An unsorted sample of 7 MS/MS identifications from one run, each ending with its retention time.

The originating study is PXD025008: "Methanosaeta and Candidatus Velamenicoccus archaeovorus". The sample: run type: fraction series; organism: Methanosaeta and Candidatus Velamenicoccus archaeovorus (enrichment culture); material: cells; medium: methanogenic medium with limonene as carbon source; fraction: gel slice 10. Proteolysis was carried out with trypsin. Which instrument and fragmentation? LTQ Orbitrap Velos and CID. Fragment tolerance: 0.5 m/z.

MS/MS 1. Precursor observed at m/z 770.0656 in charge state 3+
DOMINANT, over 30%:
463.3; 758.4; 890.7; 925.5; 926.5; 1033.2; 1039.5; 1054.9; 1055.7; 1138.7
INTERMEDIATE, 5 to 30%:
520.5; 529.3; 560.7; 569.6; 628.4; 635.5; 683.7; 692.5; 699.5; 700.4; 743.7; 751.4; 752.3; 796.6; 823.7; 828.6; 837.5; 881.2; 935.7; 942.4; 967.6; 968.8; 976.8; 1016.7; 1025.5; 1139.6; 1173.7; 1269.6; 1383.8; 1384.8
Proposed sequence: ALGNPVGDISTLMNPEAVDGIPK
Reliability: 99%
Peak identities: 529.3 is y5; 628.4 is y6 +V; 699.5 is y7 +A; 828.6 is y8 +E; 925.5 is y9 +P; 463.3 is y9^2; 1039.5 is y10 +N; 520.5 is y10^2; 837.5 is b9; 1025.5 is b11 +ST; 1138.7 is b12 +L; 1269.6 is b13 +M; 635.5 is b13^2; 1383.8 is b14 +N; 692.5 is b14^2; 890.7 is b18^2; 1033.2 is b21^2 +DGI; 796.6 is b16-H2O^2; 967.6 is b20-H2O^2; 976.8 is b20^2 or y19^2; 926.5 is y9 13C; 1139.6 is b12 13C
Recorded at 72.8 min

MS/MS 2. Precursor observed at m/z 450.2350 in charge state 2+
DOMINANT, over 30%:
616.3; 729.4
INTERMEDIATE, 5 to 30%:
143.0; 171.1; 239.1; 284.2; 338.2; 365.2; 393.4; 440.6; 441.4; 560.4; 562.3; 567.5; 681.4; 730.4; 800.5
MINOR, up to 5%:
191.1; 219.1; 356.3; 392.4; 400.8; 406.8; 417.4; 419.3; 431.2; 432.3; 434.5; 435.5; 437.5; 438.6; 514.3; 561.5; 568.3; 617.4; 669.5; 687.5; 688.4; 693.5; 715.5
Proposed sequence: VALYDYR
Reliability: 95%
Peak identities: 338.2 is y2 +YR; 616.3 is y4 +YD; 729.4 is y5 +L; 365.2 is y5^2; 800.5 is y6 +A; 400.8 is y6^2; 171.1 is b2 +VA; 284.2 is b3 +L; 562.3 is b5 +YD; 419.3 is a4; 441.4 is p-H2O^2; 617.4 is y4 13C; 730.4 is y5 13C
Recorded at 34.2 min

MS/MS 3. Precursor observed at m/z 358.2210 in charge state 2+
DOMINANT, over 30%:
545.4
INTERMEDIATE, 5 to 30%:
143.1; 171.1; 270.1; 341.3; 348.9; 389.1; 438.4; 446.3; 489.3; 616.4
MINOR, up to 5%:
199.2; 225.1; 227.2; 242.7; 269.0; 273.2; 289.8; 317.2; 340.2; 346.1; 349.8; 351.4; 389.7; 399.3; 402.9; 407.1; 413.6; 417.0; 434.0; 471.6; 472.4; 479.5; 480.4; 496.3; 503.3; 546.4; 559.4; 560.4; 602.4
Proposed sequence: VAVELGK
Reliability: 95%
Peak identities: 317.2 is y3 +LGK; 446.3 is y4 +E; 545.4 is y5 +V; 273.2 is y5^2; 616.4 is y6 +A; 171.1 is b2 +VA; 399.3 is b4 +VE; 143.1 is a2; 546.4 is y5 13C
Recorded at 20.7 min

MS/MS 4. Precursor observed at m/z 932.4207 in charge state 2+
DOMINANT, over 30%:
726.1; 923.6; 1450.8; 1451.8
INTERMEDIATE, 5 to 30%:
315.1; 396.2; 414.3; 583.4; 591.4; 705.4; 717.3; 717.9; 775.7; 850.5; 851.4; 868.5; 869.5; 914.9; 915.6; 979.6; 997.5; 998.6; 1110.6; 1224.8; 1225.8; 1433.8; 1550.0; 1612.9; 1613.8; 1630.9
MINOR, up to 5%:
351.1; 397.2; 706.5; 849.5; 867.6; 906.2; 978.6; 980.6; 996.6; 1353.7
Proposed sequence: QGEVPENLEYNGNADSK
Reliability: 99%
Peak identities: 591.4 is y6; 705.4 is y7 +N; 868.5 is y8 +Y; 997.5 is y9 +E; 1110.6 is y10 +L; 1224.8 is y11 +N; 1353.7 is y12 +E; 1450.8 is y13 +P; 726.1 is y13^2; 775.7 is y14^2 +V; 315.1 is b3 +QGE; 414.3 is b4 +V; 867.6 is b8; 996.6 is b9 +E; 1630.9 is b15; 1433.8 is y13-NH3; 396.2 is b4-H2O; 849.5 is b8-H2O; 978.6 is b9-H2O; 1612.9 is b15-H2O; 850.5 is b8-NH3 or y8-H2O; 923.6 is p-H2O^2; 706.5 is y7 13C; 869.5 is y8 13C; 998.6 is y9 13C; 1225.8 is y11 13C; 1451.8 is y13 13C
Recorded at 34.1 min

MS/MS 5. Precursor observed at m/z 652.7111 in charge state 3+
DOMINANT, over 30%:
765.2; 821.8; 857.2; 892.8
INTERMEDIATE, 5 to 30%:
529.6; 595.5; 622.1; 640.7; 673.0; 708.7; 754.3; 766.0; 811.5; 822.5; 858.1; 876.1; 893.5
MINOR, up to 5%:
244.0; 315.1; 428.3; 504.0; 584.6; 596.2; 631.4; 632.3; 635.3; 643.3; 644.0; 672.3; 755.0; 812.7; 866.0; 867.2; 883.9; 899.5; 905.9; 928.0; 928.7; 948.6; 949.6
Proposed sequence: TAAAILNMLSEKPEVLKK
Reliability: 99%
Peak identities: 529.6 is y9^2; 708.7 is y12^2 +NML; 765.2 is y13^2 +L; 821.8 is y14^2 +I; 857.2 is y15^2 +A; 892.8 is y16^2 +A; 595.5 is y16^3; 928.0 is y17^2 +A; 315.1 is b4; 428.3 is b5 +I; 899.5 is b9
Recorded at 56.0 min

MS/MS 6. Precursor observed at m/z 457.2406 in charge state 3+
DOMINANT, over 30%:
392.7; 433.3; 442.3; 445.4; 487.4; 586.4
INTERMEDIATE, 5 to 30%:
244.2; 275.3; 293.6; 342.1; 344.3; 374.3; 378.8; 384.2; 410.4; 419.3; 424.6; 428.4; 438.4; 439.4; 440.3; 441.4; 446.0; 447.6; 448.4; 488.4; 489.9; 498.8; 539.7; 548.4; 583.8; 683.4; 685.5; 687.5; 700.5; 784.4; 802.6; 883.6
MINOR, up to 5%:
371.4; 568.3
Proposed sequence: HTQSNDTVLVAGK
Reliability: 99%
Peak identities: 275.3 is y3 +AGK; 374.3 is y4 +V; 487.4 is y5 +L; 244.2 is y5^2; 586.4 is y6 +V; 687.5 is y7 +T; 344.3 is y7^2; 802.6 is y8 +D; 568.3 is b5; 683.4 is b6 +D; 342.1 is b6^2; 784.4 is b7 +T; 392.7 is b7^2; 883.6 is b8 +V; 442.3 is b8^2; 498.8 is b9^2 +L; 548.4 is b10^2 +V; 583.8 is b11^2 +A; 433.3 is b8-H2O^2; 489.9 is b9-H2O^2; 488.4 is y5 13C
Recorded at 15.4 min

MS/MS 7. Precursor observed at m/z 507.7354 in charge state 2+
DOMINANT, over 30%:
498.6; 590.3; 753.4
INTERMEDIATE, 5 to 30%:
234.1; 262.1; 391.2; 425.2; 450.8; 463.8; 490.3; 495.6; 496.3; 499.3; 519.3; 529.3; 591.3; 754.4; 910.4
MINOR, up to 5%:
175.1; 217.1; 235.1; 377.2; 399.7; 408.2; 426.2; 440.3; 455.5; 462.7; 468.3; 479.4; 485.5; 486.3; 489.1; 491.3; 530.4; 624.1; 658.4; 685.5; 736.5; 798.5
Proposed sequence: NFYAQESR
Reliability: 99%
Peak identities: 175.1 is y1 +R; 391.2 is y3 +ES; 519.3 is y4 +Q; 590.3 is y5 +A; 753.4 is y6 +Y; 450.8 is y7^2 +F; 425.2 is b3 +NFY; 496.3 is b4 +A; 624.1 is b5 +Q; 408.2 is b3-NH3; 234.1 is a2; 468.3 is a4; 262.1 is y2 or b2; 498.6 is p-H2O^2; 426.2 is b3 13C; 591.3 is y5 13C; 754.4 is y6 13C
Recorded at 20.5 min